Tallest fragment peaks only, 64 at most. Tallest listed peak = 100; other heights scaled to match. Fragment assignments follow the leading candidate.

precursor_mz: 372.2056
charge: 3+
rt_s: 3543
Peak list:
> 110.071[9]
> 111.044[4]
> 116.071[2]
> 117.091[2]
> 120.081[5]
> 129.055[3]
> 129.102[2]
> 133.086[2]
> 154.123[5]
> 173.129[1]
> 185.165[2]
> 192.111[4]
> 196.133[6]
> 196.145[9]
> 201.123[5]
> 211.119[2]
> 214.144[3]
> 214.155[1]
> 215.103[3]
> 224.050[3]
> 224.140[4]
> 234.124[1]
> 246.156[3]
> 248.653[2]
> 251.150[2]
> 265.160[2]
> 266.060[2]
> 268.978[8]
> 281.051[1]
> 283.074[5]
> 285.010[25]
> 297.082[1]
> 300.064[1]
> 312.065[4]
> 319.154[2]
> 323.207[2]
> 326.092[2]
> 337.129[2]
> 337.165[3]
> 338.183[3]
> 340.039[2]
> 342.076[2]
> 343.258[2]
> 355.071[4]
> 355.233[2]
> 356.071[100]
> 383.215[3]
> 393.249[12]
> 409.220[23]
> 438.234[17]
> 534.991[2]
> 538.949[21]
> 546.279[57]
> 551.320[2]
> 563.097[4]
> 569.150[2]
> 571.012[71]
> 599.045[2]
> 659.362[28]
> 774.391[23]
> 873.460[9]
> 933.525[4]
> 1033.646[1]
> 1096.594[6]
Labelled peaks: {"338.183": "y2", "409.220": "y3", "546.279": "y4", "659.362": "y5", "774.391": "y6", "873.460": "y7", "933.525": "b8", "224.140": "b2-18", "323.207": "b3-18", "438.234": "b4-18", "551.320": "b5-18", "214.155": "a2", "110.071": "immonium H"}
Sequences that fit:
* QLVDLHARY (almost certain)
PTMs: none
Chemical formula: C50H79N15O14
Calculated mass: 1113.5931 Da
Error: +1.7 ppm
Cleavages seen: 7 of 8
From protein: Phospholipid hydroperoxide glutathione peroxidase GPX4 (GPX4, P36969)
Protein positions: 82-90
Residues the ladder does not order: Q1-L2

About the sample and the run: Sample species: Homo sapiens. Conditions of this sample: material: primary tumor tissue (colon); clinical group: colorectal adenocarcinoma; extract: HLA class I peptides (W6/32 immunoprecipitation). Enzyme: none (no digestion step). What were the spectra measured on? Orbitrap Ascend.